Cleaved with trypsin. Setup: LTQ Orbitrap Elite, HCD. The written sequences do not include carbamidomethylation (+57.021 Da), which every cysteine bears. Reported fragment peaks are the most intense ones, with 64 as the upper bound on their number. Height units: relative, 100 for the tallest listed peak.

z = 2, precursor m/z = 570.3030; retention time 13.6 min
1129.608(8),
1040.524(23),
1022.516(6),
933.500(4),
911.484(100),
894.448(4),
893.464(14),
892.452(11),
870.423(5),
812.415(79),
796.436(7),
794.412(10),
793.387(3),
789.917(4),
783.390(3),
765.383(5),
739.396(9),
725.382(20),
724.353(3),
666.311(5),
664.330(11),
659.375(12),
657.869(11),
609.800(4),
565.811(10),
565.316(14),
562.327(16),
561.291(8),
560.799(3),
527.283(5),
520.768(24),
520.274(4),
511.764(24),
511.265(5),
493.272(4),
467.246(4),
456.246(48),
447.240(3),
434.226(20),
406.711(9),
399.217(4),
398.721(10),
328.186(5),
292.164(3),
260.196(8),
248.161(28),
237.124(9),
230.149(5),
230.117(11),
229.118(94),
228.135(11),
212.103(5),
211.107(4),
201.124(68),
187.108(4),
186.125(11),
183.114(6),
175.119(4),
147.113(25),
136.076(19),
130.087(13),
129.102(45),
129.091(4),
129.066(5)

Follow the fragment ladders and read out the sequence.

The 2+ precursor at m/z 570.3030 corresponds to a neutral mass of 1138.591 Da.

y series | from C-terminus | start H2O + H+ (19.018):
y1 147.113: +128.095 = K
y2 248.161: +101.048 = T
y 434.226: +186.065 = a gap that fits W, or A + D, or E + G (order open)
y 725.382: +291.156 = a gap that fits K + Y (order open)
y 812.415: +87.033 = S
y 911.484: +99.069 = V
y 1040.524: +129.040 = tentatively E
Mass difference, last y ion to MH+: 99.07 = V

b ions read from the N-terminal end; the starting point is a proton (1.007):
b2 229.118: +228.111 = a gap that fits D + L/I, or E + V, or M + P (order open)
b3 328.186: +99.068 = V

These singly charged ions give only part of the sequence: V[129.040 Da]VS[291.156 Da][186.065 Da]TK.

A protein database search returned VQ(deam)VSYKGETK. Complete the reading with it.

Q(deam) weighs 129.043, for the gap of 129.040.
YK weighs 291.158, for the gap of 291.156.
GE weighs 186.064, for the gap of 186.065.
Its calculated mass is 1138.587 Da, and the precursor gives 1138.591.

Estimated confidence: very strong, 99%
Peak annotations: y1-H2O at 129.102 | y1-NH3 at 130.087 | imm. Y at 136.076 | y1 at 147.113 | int. KG at 186.125 | int. VS at 187.108 | a2 at 201.124 | b2-H2O at 211.107 | b2 at 229.118 | y2-H2O at 230.149 | y2 at 248.161 | int. YK at 292.164 | b3 at 328.186 | y7^2 at 406.711 | y4 at 434.226 | y8-H2O^2 at 447.240 | y8^2 at 456.246 | y9-H2O^2 at 511.764 | y9^2 at 520.768 | precursor-H2O^2 at 561.291 | y6 at 725.382 | y7-H2O at 794.412 | y7 at 812.415 | y8-NH3 at 894.448 | y8 at 911.484 | y9-H2O at 1022.516 | y9 at 1040.524